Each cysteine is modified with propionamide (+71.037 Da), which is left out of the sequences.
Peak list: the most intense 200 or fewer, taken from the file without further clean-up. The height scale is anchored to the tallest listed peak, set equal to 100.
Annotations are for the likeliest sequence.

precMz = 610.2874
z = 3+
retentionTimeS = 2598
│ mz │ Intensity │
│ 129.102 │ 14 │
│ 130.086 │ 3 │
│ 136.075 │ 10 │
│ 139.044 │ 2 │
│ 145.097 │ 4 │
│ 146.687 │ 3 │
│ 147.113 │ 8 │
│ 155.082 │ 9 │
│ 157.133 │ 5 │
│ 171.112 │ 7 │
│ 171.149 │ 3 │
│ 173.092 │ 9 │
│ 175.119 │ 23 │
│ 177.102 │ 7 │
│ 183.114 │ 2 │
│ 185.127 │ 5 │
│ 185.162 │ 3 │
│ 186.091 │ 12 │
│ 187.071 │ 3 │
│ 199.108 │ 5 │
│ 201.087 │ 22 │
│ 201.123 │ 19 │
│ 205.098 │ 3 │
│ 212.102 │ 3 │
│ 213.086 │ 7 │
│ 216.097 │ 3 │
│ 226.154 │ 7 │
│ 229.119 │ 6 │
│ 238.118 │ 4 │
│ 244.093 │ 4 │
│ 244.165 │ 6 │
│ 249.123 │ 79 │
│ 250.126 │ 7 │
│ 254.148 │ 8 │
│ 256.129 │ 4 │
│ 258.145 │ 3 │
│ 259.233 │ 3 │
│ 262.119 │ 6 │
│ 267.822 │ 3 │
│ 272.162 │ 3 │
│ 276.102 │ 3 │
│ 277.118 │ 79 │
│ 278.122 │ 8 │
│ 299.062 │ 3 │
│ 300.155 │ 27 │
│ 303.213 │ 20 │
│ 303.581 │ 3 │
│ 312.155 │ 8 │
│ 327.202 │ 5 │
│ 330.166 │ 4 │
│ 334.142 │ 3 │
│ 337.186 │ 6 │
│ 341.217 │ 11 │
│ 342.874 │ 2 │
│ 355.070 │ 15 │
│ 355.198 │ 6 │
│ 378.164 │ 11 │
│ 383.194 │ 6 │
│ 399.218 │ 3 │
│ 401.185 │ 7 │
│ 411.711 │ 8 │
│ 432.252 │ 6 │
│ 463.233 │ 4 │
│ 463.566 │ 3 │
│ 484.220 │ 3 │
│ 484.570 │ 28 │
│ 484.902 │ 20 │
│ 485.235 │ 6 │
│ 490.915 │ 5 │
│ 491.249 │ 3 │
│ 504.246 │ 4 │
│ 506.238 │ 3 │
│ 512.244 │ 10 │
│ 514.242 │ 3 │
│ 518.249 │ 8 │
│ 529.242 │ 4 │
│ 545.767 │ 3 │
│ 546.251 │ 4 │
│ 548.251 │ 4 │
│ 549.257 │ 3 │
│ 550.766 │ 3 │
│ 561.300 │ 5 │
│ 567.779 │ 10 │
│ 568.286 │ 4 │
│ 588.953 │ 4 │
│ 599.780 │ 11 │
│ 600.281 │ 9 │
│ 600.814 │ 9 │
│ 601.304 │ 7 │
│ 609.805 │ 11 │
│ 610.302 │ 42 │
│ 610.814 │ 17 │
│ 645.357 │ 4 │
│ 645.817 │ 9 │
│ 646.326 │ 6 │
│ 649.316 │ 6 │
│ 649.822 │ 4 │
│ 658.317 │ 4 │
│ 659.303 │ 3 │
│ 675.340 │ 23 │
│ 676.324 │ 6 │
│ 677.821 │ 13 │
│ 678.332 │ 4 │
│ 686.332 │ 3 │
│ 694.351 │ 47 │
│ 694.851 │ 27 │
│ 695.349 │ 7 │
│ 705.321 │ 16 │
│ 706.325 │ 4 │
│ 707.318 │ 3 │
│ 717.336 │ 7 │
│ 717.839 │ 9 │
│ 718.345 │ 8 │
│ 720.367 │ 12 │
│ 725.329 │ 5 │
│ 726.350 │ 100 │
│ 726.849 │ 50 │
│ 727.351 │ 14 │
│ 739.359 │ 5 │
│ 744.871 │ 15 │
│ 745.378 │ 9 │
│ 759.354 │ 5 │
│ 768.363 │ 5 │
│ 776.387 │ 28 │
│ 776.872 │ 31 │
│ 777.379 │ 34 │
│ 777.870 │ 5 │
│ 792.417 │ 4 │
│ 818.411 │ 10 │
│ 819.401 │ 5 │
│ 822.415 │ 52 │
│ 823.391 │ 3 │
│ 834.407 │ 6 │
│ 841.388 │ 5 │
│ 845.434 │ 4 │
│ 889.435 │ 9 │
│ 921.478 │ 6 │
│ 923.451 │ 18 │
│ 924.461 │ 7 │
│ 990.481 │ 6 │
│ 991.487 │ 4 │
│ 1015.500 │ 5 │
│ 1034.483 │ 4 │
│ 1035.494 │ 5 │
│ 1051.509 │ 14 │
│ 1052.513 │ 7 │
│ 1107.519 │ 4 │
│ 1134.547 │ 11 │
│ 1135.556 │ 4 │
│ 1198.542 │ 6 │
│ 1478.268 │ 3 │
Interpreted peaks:
  155.082 PG internal
  171.112 TP-28 internal
  175.119 y1
  199.108 TP internal
  216.097 TN internal
  238.118 TPG-18 internal
  244.093 NE internal
  249.123 a2
  250.126 a2+i
  254.148 PGV internal
  256.129 TPG internal
  258.145 EK internal
  276.102 M[Oxidation]Q internal
  277.118 b2
  278.122 b2+i
  303.213 y2
  355.198 TPGV internal
  378.164 b3
  401.185 PGVM[Oxidation] internal
  432.252 y3
  484.570 y12^3
  484.902 y12^3+i
  485.235 y12^3+2i
  518.249 y13^3
  529.242 PGVM[Oxidation]Q internal
  561.300 y4
  567.779 y9-64^2
  568.286 y9-64^2+i
  588.953 prec-64^3
  599.780 y9^2
  600.281 y9^2+i
  649.316 y10^2
  649.822 y10^2+i
  658.317 y5-17
  675.340 y5
  677.821 y11^2
  694.351 y12-64^2
  694.851 y12-64^2+i
  695.349 y12-64^2+2i
  717.336 y12-18^2
  717.839 y12-17^2
  718.345 y12-17^2+i
  726.350 y12^2
  726.849 y12^2+i
  727.351 y12^2+2i
  744.871 y13-64^2
  745.378 y13-64^2+i
  759.354 y6-17
  768.363 y13-17^2
  776.387 y6
  776.872 y13^2
  777.379 y13^2+i
  841.388 y14^2
  923.451 y7
  924.461 y7+i
  1034.483 y8-17
  1051.509 y8
  1052.513 y8+i
  1134.547 y9-64
  1135.556 y9-64+i
  1198.542 y9
Best hit: FETPGVM[Oxidation]QFTNEEKR, probability 99%
Chemical formula: C79H121N21O27S
Calculated mass: 1827.8461 Da
Precursor error: -3.2 ppm
Share of listed intensity explained: 59%
Neutral mass: 1827.840 Da
Order taken from the database: none

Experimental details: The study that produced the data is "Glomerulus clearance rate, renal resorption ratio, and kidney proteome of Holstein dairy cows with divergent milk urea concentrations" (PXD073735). Sample organism: Bos taurus. Sample conditions: strain: German Holstein; material: kidney cortex and medulla; medium: total mixed ration, 15% crude protein. Proteolytic enzyme: trypsin. Spectra were acquired on Q Exactive HF.